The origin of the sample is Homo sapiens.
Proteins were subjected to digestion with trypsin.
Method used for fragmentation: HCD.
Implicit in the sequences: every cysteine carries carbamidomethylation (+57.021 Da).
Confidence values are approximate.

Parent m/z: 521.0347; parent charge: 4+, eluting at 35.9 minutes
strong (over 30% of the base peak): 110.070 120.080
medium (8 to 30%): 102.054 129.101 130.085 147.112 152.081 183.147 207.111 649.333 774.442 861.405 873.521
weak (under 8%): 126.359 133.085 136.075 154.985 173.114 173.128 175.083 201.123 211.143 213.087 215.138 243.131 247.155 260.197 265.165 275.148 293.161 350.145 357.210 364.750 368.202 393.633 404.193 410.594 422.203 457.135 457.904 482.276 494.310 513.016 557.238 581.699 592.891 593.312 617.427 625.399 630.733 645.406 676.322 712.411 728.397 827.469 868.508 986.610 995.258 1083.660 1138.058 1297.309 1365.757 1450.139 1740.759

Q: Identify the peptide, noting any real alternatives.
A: [+42.0106]-HLEINPDHPIVETLRQK, near certain, 99%

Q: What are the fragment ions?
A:
147.11,y1 +K
645.41,y5
774.44,y6 +E
873.52,y7 +V
986.61,y8 +I
1083.66,y9 +P
293.16,b2 +[+42.0106]-HL
422.20,b3 +E
649.33,b5 +IN
861.41,b7 +PD
129.10,y1-H2O
130.09,y1-NH3
275.15,b2-H2O
404.19,b3-H2O
152.08,a1
265.17,a2
350.15,internal PDH
102.05,immonium E
110.07,immonium H

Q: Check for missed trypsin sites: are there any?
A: 1 (after R15).